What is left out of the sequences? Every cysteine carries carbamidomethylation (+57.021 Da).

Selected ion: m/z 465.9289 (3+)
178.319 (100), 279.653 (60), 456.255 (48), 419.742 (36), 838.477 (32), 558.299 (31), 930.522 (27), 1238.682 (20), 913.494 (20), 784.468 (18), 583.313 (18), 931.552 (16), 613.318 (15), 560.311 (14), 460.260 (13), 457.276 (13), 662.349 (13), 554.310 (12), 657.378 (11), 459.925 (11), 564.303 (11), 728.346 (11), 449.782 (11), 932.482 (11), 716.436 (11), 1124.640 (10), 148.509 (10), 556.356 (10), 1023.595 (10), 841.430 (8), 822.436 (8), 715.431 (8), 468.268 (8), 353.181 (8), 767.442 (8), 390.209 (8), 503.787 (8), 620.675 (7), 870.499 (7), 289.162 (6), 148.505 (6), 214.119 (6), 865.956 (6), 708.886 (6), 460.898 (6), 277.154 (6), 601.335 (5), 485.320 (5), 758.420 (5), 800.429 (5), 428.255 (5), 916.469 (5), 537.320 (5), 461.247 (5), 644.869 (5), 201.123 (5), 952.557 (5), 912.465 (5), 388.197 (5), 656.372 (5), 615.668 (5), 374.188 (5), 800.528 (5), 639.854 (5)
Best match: TLRPALDAPATGGR, confident
Mods: none | Calculated monoisotopic mass: 1394.7630 Da | Intensity explained: 47% | Bonds covered: 11 of 13 | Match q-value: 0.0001
Matched peaks: 279.653 y6(2+), 289.162 y3, 374.188 z4, 390.209 y4, 419.742 b8(2+), 428.255 c8(2+), 459.925 prec-H2O(3+), 460.260 prec-H2O(3+) 13C, 461.247 y5, 468.268 b9(2+), 485.320 c4, 503.787 b10(2+), 554.310 b11(2+), 556.356 c5, 558.299 y6, 583.313 z12(2+), 613.318 z7, 639.854 z13(2+), 728.346 z8, 767.442 b7, 784.468 c7, 838.477 b8, 841.430 z9, 912.465 z10, 952.557 c9, 1023.595 c10, 1124.640 c11, 1238.682 c13

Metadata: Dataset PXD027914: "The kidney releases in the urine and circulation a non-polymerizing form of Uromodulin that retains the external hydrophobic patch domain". Experimental condition: organism: Homo sapiens; method: Orbitrap Fusion Lumos, trypsin digest, EThcD. The peptides come from proteins digested with trypsin. Which fragmentation method? EThcD.